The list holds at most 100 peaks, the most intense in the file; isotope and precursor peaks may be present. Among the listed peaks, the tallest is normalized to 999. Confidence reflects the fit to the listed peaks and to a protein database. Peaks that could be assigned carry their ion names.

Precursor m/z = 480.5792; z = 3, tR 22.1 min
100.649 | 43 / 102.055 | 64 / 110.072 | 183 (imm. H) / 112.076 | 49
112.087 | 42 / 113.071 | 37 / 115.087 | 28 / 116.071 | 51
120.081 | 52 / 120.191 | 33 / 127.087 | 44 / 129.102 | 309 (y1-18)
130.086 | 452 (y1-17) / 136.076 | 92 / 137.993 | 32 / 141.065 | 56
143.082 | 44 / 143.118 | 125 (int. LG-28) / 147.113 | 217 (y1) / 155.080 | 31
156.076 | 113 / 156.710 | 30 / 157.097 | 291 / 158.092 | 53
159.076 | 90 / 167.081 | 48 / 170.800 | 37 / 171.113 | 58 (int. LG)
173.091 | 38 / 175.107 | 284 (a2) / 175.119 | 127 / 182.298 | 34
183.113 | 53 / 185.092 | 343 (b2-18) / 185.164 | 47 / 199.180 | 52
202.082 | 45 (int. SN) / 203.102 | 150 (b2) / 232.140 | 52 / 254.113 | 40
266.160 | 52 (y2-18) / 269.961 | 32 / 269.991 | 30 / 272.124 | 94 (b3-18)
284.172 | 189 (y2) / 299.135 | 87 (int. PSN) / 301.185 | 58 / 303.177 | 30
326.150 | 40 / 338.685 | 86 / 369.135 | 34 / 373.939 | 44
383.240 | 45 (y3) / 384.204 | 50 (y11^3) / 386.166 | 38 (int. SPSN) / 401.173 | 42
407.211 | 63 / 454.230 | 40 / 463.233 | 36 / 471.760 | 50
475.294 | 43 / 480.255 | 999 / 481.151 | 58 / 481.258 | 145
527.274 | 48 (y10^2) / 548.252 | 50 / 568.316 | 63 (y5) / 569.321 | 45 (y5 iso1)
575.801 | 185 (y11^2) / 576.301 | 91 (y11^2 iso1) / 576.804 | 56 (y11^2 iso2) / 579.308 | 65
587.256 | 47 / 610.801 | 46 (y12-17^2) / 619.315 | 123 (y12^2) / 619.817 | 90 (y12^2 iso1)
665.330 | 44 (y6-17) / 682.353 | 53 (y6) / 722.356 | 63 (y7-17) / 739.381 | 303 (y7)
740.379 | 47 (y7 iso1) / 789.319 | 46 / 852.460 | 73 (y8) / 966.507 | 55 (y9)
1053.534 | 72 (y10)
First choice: TTSPSNLGNGQVHK
Conf.: 99%
Elemental formula: C59H98N20O22
Calculated mass: 1438.7165 Da
Mass error: -0.5 ppm
Explained intensity: 52%

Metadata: Species: Marchantia polymorpha. Enzymatic digestion was performed using trypsin. Precursors were fragmented using HCD; instrument: Q Exactive Plus.